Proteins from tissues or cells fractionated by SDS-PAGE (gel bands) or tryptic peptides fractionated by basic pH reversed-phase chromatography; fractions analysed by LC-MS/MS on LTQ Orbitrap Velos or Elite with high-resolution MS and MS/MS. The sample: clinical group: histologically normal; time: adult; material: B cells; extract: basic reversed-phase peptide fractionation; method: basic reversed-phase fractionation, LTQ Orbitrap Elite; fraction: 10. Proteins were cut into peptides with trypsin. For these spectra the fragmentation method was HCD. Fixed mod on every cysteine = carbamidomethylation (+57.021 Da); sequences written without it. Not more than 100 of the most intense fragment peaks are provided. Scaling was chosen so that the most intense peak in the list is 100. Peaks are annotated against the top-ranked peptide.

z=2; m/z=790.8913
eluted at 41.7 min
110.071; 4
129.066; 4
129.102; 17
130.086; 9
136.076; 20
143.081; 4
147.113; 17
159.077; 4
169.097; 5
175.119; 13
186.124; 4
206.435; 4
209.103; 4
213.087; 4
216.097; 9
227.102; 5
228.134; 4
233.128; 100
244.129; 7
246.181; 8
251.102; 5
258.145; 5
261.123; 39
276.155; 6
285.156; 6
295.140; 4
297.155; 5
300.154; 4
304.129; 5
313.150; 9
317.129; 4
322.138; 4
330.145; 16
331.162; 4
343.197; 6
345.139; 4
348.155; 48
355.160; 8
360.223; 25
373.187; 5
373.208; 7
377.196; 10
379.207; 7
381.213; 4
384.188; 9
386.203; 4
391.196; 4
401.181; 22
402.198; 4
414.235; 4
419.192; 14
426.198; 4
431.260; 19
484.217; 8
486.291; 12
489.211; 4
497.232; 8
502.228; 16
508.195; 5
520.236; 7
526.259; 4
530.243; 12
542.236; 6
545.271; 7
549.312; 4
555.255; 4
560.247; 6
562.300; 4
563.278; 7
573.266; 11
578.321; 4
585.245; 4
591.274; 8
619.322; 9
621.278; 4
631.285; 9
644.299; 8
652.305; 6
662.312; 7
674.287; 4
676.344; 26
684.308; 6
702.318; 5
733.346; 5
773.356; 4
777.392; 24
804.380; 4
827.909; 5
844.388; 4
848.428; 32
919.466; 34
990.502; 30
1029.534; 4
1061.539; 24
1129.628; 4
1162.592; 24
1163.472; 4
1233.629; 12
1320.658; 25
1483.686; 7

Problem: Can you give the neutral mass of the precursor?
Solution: Multiplying (m/z − 1.00728) by 2 gives a neutral mass of 1579.768 Da.

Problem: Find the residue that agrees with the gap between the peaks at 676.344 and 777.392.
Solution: The gap is 101.048, which matches threonine (T), residue mass 101.048.

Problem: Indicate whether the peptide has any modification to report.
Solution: None to report.

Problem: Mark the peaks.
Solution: 147.113 y1, 246.181 y2, 360.223 y3, 431.260 y4, 562.300 y5, 619.322 y6, 676.344 y7, 777.392 y8, 848.428 y9, 919.466 y10, 990.502 y11, 1061.539 y12, 1162.592 y13, 1233.629 y14, 1320.658 y15, 261.123 b2, 348.155 b3, 419.192 b4, 520.236 b5, 591.274 b6, 662.312 b7, 733.346 b8, 804.380 b9, 129.102 y1-18, 130.086 y1-17, 343.197 y3-17, 414.235 y4-17, 545.271 y5-17, 330.145 b3-18, 401.181 b4-18, 502.228 b5-18, 573.266 b6-18, 644.299 b7-18, 233.128 a2, 391.196 a4, 563.278 a6, 143.081 internal AA, 159.077 internal SA, 216.097 internal TGG, 244.129 internal ATA, 251.102 internal YS, 285.156 internal ANV, 304.129 internal YSA-18, 317.129 internal MAN, 322.138 internal YSA, 331.162 internal SATA, 136.076 imm Y

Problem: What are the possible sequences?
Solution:
1. PYSATAAAATGGMANVK (prob. 0.99)

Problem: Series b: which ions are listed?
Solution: b2, b3, b4, b5, b6, b7, b8 and b9.